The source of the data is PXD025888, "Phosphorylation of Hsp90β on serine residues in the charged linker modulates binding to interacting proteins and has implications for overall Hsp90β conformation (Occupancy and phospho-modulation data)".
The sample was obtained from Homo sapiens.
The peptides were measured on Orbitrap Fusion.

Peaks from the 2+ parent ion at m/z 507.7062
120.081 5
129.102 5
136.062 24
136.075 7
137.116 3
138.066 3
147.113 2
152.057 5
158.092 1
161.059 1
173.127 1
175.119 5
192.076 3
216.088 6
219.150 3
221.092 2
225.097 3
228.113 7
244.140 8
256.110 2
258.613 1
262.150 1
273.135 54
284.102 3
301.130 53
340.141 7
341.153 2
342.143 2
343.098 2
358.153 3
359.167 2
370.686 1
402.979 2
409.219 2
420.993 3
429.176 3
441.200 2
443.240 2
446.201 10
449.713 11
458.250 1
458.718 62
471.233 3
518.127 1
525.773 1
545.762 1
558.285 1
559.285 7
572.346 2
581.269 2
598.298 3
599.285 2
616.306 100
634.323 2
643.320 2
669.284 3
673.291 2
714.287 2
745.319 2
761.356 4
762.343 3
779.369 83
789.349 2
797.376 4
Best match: HYGLSDS(ph)R, fair, 80%; else HYGLS(ph)DSR, speculative, 15%
Protein's organism: Homo sapiens
Peak identities (top candidate): 136.075 (immonium Y) | 158.092 (y1-NH3) | 175.119 (y1) | 221.092 (int. YG) | 244.140 (y2-H3PO4) | 273.135 (a2) | 301.130 (b2) | 340.141 (b3-H2O) | 358.153 (b3) | 359.167 (y3-H3PO4) | 443.240 (a4) | 446.201 (y4-H3PO4) | 458.718 (prec-H3PO4^2) | 471.233 (b4) | 558.285 (b5) | 559.285 (y5-H3PO4) | 616.306 (y6-H3PO4) | 673.291 (b6) | 714.287 (y6) | 779.369 (y7-H3PO4)